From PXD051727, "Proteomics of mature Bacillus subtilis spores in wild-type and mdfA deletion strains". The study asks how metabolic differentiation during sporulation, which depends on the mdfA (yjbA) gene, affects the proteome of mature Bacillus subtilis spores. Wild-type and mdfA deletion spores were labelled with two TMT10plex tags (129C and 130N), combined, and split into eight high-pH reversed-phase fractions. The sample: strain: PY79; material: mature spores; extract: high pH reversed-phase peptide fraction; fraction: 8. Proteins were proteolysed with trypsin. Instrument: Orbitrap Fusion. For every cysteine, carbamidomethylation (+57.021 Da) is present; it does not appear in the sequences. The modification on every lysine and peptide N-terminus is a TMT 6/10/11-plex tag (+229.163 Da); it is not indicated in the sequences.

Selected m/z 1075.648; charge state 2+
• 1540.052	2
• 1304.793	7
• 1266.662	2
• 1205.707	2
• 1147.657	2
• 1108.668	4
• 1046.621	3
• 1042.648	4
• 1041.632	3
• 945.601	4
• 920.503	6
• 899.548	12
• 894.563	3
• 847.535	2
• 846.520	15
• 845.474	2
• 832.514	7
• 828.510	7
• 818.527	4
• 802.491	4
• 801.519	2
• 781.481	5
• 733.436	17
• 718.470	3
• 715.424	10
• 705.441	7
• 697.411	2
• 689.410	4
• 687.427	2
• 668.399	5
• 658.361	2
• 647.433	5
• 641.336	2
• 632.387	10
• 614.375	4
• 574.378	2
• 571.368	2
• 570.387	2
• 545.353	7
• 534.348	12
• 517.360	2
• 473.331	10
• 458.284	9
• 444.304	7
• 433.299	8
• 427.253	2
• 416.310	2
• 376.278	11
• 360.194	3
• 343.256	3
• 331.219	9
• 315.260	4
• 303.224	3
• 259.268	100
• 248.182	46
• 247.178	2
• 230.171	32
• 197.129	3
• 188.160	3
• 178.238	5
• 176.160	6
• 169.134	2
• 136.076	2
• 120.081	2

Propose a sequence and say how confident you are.
TLTSTLPVYLNALTGK
Certainty: 0.99
Competing matches: n/a

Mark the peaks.
230.171 intact tag; 733.436 b5; 846.520 b6; 534.348 y3; 376.278 y1; 715.424 b5-18; 632.387 b4; 331.219 b1; 433.299 y2; 545.353 b3; 444.304 b2; 1304.793 y10; 828.510 b6-18; 832.514 y6; 647.433 y4; 945.601 y7; 614.375 b4-18; 818.527 a6; 1042.648 b8; 1108.668 y8; 718.470 y5; 360.194 int. PVY; 303.224 a1; 416.310 a2; 658.361 int. PVYLNA; 1205.707 b9; 136.076 Imm-Y; 517.360 a3
Apparently also in the isolation window: NM[+15.9949]LQIIFFPPSIEK/2 at m/z 1076.12, with 705.441 y4; 802.491 y5; 899.548 y6; 1046.621 y7